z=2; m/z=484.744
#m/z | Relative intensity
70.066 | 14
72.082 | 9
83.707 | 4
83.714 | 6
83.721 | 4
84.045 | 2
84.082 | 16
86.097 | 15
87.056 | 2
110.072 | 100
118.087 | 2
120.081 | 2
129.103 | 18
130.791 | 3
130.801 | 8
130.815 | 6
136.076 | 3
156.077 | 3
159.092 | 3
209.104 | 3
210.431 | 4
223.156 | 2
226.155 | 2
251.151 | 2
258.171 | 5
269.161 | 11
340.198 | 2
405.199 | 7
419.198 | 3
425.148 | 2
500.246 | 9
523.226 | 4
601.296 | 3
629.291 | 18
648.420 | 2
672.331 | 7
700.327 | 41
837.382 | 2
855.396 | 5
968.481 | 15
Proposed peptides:
* LRDDEAHL	near certain
Calculated mass: 967.4723 Da
Intensity explained: 65%
From protein: Tetratricopeptide repeat protein 1 (TTC1, Q99614)
Species: Homo sapiens
Order not shown by the fragments: R2-D4
Assigned peaks:
Imm-H: 110.072
b_6+: 700.327
b_5+: 629.291
p+: 968.481
Imm-L/I: 86.097
y_2+: 269.161
b_4+: 500.246
a_6+: 672.331
y_7+: 855.396
b_7++: 419.198
a_5+: 601.296
int AH: 209.104
y_2-H2O+: 251.151
b_7+: 837.382
y_3+: 340.198
Imm-E-H2O: 84.045

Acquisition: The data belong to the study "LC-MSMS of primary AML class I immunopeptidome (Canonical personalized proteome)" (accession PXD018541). Origin (species): Homo sapiens. Conditions of this sample: material: leukemic blasts; clinical group: acute myeloid leukemia; extract: MHC class I peptides. Enzyme: none (no digestion step). Spectra from Q Exactive HF.